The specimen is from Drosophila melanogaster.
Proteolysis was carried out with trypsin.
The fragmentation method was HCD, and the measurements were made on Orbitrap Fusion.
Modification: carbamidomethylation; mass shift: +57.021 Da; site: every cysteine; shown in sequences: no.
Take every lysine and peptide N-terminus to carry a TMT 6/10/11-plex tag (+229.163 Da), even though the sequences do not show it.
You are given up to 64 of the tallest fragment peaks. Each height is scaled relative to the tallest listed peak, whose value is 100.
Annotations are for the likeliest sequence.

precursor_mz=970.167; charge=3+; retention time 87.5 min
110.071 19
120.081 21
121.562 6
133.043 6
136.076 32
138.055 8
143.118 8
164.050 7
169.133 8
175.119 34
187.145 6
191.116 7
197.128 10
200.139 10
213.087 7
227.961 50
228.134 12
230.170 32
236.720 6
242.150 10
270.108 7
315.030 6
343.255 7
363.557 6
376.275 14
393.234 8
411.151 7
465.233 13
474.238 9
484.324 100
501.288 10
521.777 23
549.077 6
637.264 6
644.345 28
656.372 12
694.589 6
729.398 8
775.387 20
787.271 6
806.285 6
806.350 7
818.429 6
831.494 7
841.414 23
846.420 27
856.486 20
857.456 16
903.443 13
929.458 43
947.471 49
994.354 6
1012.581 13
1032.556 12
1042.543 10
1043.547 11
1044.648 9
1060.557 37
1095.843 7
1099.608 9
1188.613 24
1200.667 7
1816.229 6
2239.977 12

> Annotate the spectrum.
y1 +R = 175.119, y4 +PVL = 484.324, y6 +GD = 656.372, y8 +TV = 856.486, y10 +GV = 1012.581, y11 +S = 1099.608, y12 +T = 1200.667, b1 +L = 343.255, b4 +EGD = 644.345, b5 +M = 775.387, b6 +A = 846.420, b7 +T = 947.471, b8 +I = 1060.557, b9 +Q = 1188.613, b7-H2O = 929.458, b8-H2O = 1042.543, a6 = 818.429, a8 = 1032.556, int PV-CO = 169.133, int PV = 197.128, int QV-CO = 200.139, int DP = 213.087, int QV = 228.134, int IQ = 242.150, int GDP = 270.108, immonium Y = 136.076, whole tag = 230.170, b8-H2O iso1 = 1043.547

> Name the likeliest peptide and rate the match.
LEGDMATIQVYEETSGVTVGDPVLR (very strong)

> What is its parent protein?
V-type proton ATPase catalytic subunit A isoform 1 (Vha68-1, P48602), residues 55 to 79 (not unique: other genes encoding it, 1).

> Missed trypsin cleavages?
Zero missed sites.

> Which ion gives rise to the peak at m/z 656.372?
m/z 656.372 is labelled y6, which refers to the last 6 residues (GDPVLR), charge 1+.

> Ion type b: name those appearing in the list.
b1, b4, b5, b6, b7, b8 and b9.